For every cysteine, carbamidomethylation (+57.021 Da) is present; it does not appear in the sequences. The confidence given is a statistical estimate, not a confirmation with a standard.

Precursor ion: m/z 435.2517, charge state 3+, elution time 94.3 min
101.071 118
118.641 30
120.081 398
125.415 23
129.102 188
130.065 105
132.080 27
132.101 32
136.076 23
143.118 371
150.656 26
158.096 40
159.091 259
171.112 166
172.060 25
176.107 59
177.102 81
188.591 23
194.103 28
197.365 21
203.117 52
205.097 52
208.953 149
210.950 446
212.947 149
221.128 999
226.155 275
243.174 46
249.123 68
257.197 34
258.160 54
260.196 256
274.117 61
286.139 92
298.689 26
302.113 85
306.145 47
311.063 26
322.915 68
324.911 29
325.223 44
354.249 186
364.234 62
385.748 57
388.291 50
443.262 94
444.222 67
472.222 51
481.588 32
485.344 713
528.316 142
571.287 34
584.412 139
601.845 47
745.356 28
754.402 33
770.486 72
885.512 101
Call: TFGLDWVPKKL [near certain, 99%]
Modified residues: none | Molecular formula: C64H98N14O15 | Theoretical neutral mass: 1302.7336 Da | Bond coverage: 10 of 10 | Source protein: Ubiquitin carboxyl-terminal hydrolase 5 (USP5, P45974) | Species: Homo sapiens | Order not fixed by the main ion series: none
Annotation:
101.071 118 none
118.641 30 none
120.081 398 imm F
125.415 23 none
129.102 188 none
130.065 105 none
132.080 27 none
132.101 32 y1
136.076 23 none
143.118 371 GL-CO internal
150.656 26 none
158.096 40 none
159.091 259 imm W
171.112 166 GL internal
172.060 25 none
176.107 59 none
177.102 81 FG-CO internal
188.591 23 none
194.103 28 none
197.365 21 none
203.117 52 none
205.097 52 FG internal
208.953 149 none
210.950 446 none
212.947 149 none
221.128 999 a2
226.155 275 PK internal
243.174 46 y4++
249.123 68 b2
257.197 34 KK internal
258.160 54 none
260.196 256 y2
274.117 61 DW-CO internal
286.139 92 GLD internal
298.689 26 none
302.113 85 DW internal
306.145 47 b3
311.063 26 none
322.915 68 none
324.911 29 none
325.223 44 VPK internal
354.249 186 PKK internal
364.234 62 none
385.748 57 y6++
388.291 50 y3
443.262 94 y7++
444.222 67 none
472.222 51 none
481.588 32 none
485.344 713 y4
528.316 142 y9++
571.287 34 none
584.412 139 y5
601.845 47 y10++
745.356 28 none
754.402 33 none
770.486 72 y6
885.512 101 y7

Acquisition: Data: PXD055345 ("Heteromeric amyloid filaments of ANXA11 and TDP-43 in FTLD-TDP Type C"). Sample organism: Homo sapiens. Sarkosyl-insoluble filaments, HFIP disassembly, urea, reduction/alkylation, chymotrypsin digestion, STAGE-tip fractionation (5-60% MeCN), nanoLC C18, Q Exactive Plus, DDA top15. Sample conditions: material: prefrontal cortex, sarkosyl-insoluble filament extract; clinical group: FTLD-TDP type C; extract: sarkosyl-insoluble, chymotrypsin digest; fraction: 5. Enzyme: chymotrypsin. Spectra were acquired by HCD fragmentation; the instrument was Q Exactive Plus.